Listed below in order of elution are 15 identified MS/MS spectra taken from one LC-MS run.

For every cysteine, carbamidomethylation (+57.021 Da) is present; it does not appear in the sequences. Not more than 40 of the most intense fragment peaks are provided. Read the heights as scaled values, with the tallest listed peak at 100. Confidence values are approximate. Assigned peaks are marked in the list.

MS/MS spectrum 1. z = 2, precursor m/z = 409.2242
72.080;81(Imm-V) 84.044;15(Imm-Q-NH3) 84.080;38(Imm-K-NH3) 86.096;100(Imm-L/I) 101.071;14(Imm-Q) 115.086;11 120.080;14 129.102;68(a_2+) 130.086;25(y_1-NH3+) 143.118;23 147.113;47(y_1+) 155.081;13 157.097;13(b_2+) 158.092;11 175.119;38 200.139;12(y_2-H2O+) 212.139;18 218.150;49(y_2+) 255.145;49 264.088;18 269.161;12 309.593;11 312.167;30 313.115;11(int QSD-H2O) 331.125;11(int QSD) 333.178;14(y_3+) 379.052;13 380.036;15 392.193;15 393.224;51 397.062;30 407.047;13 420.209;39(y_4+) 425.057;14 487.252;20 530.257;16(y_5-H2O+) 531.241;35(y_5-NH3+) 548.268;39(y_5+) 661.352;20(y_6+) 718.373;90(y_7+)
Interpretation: VGIQSDAK
Match confidence: almost certain
Error: -0.3 ppm
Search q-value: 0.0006
Protein: GrpE protein homolog (KIW84_053944, A0A9D4WU13)

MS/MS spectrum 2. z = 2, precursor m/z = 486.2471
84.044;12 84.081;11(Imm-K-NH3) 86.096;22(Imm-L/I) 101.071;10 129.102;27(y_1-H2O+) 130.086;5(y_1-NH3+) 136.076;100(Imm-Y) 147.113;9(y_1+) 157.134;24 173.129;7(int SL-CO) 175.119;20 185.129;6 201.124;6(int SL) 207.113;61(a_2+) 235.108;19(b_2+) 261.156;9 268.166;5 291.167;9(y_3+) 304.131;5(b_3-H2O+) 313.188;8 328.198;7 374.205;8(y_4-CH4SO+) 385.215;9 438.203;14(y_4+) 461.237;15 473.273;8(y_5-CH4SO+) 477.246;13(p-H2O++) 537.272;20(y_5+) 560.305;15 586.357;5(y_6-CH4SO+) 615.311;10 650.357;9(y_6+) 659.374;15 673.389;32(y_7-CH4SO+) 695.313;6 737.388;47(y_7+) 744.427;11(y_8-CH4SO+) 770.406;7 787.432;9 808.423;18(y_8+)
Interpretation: YASLVM[Oxidation]SGK
Match confidence: almost certain
Error: +0.3 ppm
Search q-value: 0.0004
Protein: Carbamoyl phosphate synthase arginine-specific large chain, chloroplastic (KIW84_057661, A0A9D5AP59)
Probable second peptide in the scan: ALQVVAENK, charge 2, m/z 486.28; its peaks: 185.129 (b_2+) | 261.156 (y_2+) | 313.188 (b_3+) | 461.237 (y_4+) | 560.305 (y_5+) | 659.374 (y_6+) | 787.432 (y_7+)

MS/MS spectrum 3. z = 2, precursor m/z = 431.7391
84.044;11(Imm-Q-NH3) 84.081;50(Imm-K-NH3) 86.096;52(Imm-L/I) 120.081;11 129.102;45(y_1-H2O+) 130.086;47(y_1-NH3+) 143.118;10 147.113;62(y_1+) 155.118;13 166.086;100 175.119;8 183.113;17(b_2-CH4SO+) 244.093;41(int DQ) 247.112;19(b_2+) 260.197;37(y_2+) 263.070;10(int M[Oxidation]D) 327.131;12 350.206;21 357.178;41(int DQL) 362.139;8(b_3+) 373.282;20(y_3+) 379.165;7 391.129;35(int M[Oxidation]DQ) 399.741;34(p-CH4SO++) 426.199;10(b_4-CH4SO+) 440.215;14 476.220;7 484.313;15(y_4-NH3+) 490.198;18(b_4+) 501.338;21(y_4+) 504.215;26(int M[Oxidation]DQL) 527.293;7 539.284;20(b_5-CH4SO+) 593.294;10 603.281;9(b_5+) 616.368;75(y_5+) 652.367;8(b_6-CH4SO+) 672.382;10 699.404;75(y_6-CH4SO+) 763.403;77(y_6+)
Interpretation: VM[Oxidation]DQLLK
Match confidence: almost certain
Error: +0.8 ppm
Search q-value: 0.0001
Protein: Uncharacterized protein (KIW84_063868, A0A9D4WB09)

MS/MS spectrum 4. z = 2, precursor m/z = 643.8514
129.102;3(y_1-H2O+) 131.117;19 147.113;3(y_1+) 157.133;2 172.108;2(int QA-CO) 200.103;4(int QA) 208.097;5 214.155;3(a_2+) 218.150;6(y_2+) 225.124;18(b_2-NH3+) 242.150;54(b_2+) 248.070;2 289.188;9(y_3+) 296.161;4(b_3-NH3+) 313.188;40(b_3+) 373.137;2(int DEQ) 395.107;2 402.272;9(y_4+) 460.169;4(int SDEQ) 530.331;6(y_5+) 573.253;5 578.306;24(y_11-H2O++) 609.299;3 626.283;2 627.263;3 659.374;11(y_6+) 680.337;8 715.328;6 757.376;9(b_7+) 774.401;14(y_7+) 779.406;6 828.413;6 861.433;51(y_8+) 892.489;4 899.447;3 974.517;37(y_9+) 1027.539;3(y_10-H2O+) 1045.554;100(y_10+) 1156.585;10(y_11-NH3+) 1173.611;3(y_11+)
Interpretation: IQALSDEQLAAK
Match confidence: almost certain
Error: +0.4 ppm
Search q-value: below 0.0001
Protein: Protein translocase subunit SecA (KIW84_052581, A0A9D5AFF7)

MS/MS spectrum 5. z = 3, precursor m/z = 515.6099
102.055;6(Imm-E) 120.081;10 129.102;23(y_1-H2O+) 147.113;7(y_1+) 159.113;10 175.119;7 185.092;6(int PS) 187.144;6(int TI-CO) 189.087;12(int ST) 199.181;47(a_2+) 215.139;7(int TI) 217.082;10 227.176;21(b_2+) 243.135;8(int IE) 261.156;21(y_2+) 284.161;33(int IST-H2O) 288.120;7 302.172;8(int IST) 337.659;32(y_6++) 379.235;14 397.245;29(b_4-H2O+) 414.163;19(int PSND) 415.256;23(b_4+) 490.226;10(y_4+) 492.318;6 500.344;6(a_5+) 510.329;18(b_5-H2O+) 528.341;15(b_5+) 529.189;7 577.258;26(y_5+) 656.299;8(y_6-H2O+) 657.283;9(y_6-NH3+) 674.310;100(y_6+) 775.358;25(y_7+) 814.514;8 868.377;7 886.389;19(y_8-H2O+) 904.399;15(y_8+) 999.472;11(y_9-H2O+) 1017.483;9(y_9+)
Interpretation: IISTIIETPSNDNK
Match confidence: almost certain
Error: -1.0 ppm
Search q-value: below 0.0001
Protein: Uncharacterized protein (KIW84_013052, A0A9D5GXH4)

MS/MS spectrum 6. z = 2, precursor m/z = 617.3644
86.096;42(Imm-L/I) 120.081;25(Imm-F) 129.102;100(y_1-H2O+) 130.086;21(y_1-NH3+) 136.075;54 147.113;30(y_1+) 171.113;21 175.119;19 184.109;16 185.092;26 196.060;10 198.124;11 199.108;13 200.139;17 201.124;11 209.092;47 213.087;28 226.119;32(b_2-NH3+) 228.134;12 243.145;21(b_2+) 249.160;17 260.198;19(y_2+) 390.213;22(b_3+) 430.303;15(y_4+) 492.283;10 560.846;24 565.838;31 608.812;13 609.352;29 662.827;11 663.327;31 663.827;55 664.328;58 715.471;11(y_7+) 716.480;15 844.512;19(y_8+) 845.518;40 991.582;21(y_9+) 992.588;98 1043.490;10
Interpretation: NKFETAIGILK
Match confidence: almost certain
Error: +1.1 ppm
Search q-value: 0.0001
Protein: ATP synthase 24 kDa subunit, mitochondrial (KIW84_071369, A0A9D4VI41)

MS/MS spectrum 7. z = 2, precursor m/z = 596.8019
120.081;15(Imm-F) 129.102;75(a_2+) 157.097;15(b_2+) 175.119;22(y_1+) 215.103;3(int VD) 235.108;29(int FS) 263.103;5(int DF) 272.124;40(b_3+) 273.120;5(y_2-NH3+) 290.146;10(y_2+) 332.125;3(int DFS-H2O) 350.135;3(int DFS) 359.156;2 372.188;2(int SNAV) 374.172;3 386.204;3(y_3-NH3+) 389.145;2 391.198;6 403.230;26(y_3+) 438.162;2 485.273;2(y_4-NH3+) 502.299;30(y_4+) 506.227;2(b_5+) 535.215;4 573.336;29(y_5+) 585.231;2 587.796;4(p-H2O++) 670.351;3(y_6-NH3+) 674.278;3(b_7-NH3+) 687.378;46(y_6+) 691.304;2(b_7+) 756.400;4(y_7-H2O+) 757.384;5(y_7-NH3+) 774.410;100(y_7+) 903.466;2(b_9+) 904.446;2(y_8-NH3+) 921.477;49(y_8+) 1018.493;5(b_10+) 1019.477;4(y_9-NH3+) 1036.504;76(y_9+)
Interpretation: GVDFSNAVLDR
Match confidence: almost certain
Error: +0.7 ppm
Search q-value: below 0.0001
Protein: Thylakoid lumenal 17.4 kDa protein (KIW84_052352, A0A9D4WPU8)

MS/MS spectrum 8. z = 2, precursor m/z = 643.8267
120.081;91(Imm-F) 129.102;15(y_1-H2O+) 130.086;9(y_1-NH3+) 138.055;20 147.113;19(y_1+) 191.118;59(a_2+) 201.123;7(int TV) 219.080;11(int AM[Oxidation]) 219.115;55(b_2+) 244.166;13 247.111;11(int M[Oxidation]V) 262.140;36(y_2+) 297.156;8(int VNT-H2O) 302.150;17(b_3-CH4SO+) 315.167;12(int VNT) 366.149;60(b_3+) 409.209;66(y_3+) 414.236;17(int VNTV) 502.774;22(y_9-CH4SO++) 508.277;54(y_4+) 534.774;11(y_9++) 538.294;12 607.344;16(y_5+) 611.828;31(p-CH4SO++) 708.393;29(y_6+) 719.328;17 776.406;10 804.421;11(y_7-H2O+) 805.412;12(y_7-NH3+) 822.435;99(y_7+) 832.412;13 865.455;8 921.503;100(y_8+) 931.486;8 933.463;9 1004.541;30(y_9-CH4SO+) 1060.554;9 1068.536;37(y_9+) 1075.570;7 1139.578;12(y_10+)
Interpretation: FAM[Oxidation]VNTVVFDK
Match confidence: almost certain
Error: +0.9 ppm
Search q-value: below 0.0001
Protein: Polyamine N-acetyltransferase 1 (KIW84_072501, A0A9D4VMG0)

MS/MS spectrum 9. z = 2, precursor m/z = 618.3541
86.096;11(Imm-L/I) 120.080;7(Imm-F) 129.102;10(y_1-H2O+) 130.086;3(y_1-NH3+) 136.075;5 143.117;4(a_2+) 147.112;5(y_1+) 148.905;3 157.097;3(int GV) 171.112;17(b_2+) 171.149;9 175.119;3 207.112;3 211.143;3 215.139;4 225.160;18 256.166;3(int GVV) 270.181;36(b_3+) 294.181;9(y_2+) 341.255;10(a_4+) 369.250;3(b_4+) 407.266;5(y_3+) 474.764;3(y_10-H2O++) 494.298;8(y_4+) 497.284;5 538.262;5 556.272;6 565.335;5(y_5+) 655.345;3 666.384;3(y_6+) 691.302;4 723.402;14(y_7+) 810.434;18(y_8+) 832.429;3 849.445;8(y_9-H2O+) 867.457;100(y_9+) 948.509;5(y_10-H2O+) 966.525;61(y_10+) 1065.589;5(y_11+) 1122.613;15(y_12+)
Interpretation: IGVVGSGTASIFK
Match confidence: almost certain
Error: +1.2 ppm
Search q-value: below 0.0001
Protein: Uroporphyrinogen-III synthase (KIW84_051512, A0A9D4WML3)

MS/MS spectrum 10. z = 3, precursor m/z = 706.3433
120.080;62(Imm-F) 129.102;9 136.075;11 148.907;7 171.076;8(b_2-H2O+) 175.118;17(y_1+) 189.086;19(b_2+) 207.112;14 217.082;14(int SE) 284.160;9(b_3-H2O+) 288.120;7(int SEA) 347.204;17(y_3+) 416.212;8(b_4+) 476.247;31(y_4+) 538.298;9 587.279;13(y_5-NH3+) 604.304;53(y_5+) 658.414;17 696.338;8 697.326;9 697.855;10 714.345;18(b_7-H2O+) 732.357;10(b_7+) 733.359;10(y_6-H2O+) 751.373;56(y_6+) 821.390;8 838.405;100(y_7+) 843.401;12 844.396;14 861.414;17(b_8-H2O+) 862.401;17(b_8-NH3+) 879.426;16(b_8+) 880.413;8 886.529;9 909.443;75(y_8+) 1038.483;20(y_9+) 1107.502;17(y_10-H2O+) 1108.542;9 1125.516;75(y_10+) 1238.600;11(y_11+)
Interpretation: TSLNTQSFISEASFQETAR
Match confidence: almost certain
Error: +0.4 ppm
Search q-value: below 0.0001

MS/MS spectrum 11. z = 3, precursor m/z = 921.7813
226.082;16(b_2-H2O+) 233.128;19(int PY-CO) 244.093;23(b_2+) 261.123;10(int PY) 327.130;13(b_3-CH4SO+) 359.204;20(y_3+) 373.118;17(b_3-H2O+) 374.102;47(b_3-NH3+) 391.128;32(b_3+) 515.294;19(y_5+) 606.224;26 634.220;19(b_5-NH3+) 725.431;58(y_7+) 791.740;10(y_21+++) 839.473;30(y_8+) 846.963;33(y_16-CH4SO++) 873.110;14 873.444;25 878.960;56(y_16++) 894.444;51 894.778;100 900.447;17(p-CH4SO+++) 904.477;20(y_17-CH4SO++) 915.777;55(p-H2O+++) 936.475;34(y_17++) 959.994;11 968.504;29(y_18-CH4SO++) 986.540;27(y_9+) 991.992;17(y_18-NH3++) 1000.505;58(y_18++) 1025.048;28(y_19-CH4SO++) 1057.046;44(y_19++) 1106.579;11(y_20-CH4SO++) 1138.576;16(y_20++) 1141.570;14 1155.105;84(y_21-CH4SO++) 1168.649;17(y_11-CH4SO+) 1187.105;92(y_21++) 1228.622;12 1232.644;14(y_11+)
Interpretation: QDM[Oxidation]PYLQDGRPVDM[Oxidation]VFNPLGVPSR
Match confidence: almost certain
Error: +2.3 ppm
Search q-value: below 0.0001

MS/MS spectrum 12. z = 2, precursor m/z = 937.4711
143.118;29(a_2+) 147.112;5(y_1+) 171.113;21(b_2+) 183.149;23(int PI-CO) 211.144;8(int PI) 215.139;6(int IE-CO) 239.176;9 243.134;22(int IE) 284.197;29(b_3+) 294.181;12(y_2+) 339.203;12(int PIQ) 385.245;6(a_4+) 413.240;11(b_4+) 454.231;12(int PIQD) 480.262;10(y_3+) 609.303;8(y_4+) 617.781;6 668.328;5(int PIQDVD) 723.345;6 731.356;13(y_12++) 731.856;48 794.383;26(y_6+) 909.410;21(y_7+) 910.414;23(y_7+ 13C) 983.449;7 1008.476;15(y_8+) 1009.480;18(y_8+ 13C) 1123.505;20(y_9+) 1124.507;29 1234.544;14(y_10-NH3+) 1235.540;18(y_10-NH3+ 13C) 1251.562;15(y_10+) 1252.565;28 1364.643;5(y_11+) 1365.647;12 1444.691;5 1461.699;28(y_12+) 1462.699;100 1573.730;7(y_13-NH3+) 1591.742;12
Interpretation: AVIEPIQDVDGQEWFK
Match confidence: almost certain
Error: +1.0 ppm
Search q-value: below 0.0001
Protein: Uncharacterized protein (KIW84_043268, A0A9D5AUG2)

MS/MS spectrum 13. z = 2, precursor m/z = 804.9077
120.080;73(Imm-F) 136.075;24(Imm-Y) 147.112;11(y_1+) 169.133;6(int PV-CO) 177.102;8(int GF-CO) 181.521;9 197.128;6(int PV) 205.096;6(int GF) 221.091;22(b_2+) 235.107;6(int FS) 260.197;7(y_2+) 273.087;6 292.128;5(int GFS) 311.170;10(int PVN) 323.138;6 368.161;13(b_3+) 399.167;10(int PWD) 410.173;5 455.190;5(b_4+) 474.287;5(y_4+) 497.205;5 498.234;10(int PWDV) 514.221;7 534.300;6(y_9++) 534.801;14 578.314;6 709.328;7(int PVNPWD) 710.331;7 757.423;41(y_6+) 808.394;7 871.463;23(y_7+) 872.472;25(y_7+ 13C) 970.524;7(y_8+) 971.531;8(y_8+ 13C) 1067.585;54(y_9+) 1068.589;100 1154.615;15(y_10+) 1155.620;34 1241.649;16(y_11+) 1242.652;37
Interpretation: YGFSSPVNPWDVIK
Match confidence: almost certain
Error: +1.5 ppm
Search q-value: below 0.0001
Protein: Protein PLASTID TRANSCRIPTIONALLY ACTIVE 14 (KIW84_014193, A0A9D5BM73)

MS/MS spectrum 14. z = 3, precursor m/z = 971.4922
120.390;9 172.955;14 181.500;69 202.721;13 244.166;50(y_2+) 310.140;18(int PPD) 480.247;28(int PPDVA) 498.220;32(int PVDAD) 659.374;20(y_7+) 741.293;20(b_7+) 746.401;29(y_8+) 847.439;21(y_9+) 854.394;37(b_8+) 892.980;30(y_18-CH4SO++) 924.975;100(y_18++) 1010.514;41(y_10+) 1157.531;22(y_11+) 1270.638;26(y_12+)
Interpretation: ENPVDADLPLPPDVAVIM[Oxidation]YTSGSTGLPK
Match confidence: highly likely
Error: +0.8 ppm
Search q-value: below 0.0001
Protein: Long chain acyl-CoA synthetase 9 (KIW84_061175, A0A9D5A3T3)

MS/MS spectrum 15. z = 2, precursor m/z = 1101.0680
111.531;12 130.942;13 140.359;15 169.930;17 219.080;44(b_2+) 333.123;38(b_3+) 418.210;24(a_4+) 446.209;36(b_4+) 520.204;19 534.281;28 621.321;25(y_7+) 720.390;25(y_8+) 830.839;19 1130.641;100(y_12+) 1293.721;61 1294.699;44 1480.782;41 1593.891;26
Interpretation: M[Oxidation]ANIYLWYPLSIVSGGTTAK
Match confidence: highly likely
Error: -1.1 ppm
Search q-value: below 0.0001
Protein: Protein hhl1 (KIW84_052824, A0A9D4WT78)

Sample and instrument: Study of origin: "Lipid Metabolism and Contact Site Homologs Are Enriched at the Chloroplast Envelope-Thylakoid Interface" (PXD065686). The sample was prepared from Lathyrus oleraceus. Pea chloroplasts were lysed, and membranes were separated on discontinuous then continuous sucrose gradients. Fractions were TCA-precipitated, gel-loaded and digested in-gel with trypsin. Peptides were run by nano-LC-MS/MS on a CSH C18 column with an Orbitrap Eclipse and searched with Mascot. Experimental condition: material: chloroplast membrane fraction; extract: sucrose gradient membrane fraction, in-gel tryptic digest. Protein digestion was performed with trypsin. The instrument was Orbitrap Eclipse.